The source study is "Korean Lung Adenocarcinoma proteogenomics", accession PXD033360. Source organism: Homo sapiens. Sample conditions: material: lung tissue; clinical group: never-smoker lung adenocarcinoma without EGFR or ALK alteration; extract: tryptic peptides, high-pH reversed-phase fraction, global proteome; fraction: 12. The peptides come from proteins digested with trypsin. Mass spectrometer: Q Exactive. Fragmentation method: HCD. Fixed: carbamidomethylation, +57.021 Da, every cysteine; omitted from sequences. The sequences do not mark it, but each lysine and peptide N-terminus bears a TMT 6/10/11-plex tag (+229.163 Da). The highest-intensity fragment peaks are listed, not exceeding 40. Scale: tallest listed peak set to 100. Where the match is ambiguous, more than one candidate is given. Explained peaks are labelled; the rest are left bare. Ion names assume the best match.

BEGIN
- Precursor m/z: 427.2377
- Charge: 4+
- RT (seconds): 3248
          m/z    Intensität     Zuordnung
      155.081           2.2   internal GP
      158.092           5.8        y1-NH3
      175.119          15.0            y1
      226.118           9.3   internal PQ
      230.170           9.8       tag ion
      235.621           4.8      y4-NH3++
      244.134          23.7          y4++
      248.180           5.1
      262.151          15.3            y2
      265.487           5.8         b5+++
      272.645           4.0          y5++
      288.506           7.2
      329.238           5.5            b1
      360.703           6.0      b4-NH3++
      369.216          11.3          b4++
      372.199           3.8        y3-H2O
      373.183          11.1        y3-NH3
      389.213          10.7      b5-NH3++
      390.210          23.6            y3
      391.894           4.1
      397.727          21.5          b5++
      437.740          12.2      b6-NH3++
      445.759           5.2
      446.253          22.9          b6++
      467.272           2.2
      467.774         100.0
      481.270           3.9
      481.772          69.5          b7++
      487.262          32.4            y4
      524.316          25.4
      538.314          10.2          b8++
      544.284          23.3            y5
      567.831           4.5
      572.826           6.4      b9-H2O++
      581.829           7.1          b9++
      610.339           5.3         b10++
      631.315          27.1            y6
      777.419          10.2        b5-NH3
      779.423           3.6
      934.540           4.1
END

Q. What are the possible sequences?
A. VHRDGPALSGPQSR
Confidence in the match: almost certain, 99%
Runners-up: none in contention

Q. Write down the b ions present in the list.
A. b1, b4, b5, b6, b7, b8, b9 and b10.